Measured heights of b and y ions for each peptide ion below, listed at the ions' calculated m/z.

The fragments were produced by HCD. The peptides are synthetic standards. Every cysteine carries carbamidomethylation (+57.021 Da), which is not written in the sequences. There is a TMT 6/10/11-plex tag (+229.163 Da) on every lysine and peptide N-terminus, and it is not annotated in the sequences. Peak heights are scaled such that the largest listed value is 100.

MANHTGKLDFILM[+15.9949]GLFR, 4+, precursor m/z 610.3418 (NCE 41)
175.12 16 y1
320.17 6 y5^2+
322.19 5 y2
342.18 14 b4^2+
361.21 10 b1
392.70 8 b5^2+
400.23 5 b7^3+
421.21 2 b6^2+
432.25 29 b2
433.25 6 y7^2+
435.27 4 y3
437.93 5 b8^3+
476.27 35 b9^3+
492.29 30 y4
525.29 9 b10^3+
546.29 100 b3
562.98 2 b11^3+
599.84 3 b7^2+
639.33 9 y5
683.35 7 b4
706.39 2 b15^3+
713.90 21 b9^2+
752.41 9 y6
787.43 6 b10^2+
843.97 2 b11^2+
865.50 2 y7
878.51 3 y13^2+

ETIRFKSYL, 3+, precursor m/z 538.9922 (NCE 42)
132.10 13 y1
295.17 15 y2
359.21 56 b1
365.23 21 b4^2+
460.26 100 b2
521.82 8 y6^2+
573.34 44 b3
578.36 5 y7^2+
628.88 19 y8^2+
739.46 12 y4
876.51 13 b5
886.52 18 y5

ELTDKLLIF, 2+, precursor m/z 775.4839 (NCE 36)
279.17 1 y2
359.21 17 b1
472.30 9 b2
523.32 22 b5^2+
573.34 5 b3
579.86 62 b6^2+
636.40 100 b7^2+
688.37 38 b4
692.94 46 b8^2+
862.60 16 y5
977.62 4 y6
1045.63 2 b5
1078.67 8 y7
1158.71 2 b6
1191.76 8 y8
1271.80 2 b7

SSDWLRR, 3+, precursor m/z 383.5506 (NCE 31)
166.11 1 y2^2+
175.12 30 y1
222.66 3 y3^2+
315.70 100 y4^2+
317.20 5 b1
331.22 3 y2
373.21 1 y5^2+
404.23 8 b2
416.72 2 y6^2+
444.30 4 y3
487.77 5 b6^2+
519.26 69 b3
705.34 6 b4

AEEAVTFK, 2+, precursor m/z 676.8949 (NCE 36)
301.21 41 b1
376.28 71 y1
430.25 55 b2
523.34 49 y2
559.29 81 b3
630.33 100 b4
723.46 37 y4
729.40 86 b5
794.50 40 y5
830.45 46 b6
923.54 27 y6
977.51 14 b7
1052.58 29 y7

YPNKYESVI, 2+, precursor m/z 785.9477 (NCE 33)
231.17 5 y2
393.23 100 b1
481.30 14 b4^2+
490.29 2 b2
562.83 20 b5^2+
589.83 10 y8^2+
604.33 3 b3
627.35 76 b6^2+
670.87 89 b7^2+
720.40 79 b8^2+
961.59 1 b4
967.57 5 y6
1081.61 3 y7
1124.65 1 b5
1178.66 78 y8
1253.69 3 b6
1340.73 2 b7

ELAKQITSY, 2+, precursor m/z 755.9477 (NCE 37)
182.08 5 y1
269.11 6 y2
359.21 55 b1
450.80 36 b4^2+
472.30 40 b2
514.83 100 b5^2+
543.33 37 b3
571.37 41 b6^2+
621.89 36 b7^2+
665.41 11 b8^2+
900.59 9 b4
968.56 16 y6
1028.65 9 b5
1039.60 16 y7
1152.68 17 y8

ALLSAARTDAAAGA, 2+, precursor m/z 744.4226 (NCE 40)
147.08 19 y2
218.11 6 y3
301.21 100 b1
414.29 64 b2
456.80 14 b7^2+
507.32 4 b8^2+
527.38 38 b3
564.83 98 b9^2+
600.35 23 b10^2+
614.41 38 b4
635.87 23 b11^2+
671.39 14 b12^2+
685.44 53 b5
699.90 12 b13^2+
732.36 4 y8
756.48 35 b6
803.40 6 y9
874.44 9 y10
961.47 29 y11
1074.55 25 y12
1128.66 5 b9
1187.64 31 y13
1270.73 4 b11

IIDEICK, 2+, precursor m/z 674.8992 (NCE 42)
343.25 100 b1
376.28 40 y1
456.34 23 b2
536.31 43 y2
571.37 63 b3
649.39 15 y3
700.41 39 b4
778.43 18 y4
813.49 10 b5
893.46 12 y5
973.52 3 b6
1006.54 12 y6

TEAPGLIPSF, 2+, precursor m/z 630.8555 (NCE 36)
166.09 5 y1
253.12 21 y2
331.22 4 b1
350.17 44 y3
460.26 21 b2
463.26 1 y4
531.30 41 b3
628.35 3 b4
685.37 51 b5
798.46 100 b6
911.54 33 b7

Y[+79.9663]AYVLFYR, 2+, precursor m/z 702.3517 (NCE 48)
175.12 76 y1
338.18 20 y2
473.20 45 b1
485.25 15 y3
544.24 73 b2
598.33 14 y4
697.40 6 y5
707.30 100 b3
806.37 45 b4
860.47 3 y6
919.45 8 b5
931.50 6 y7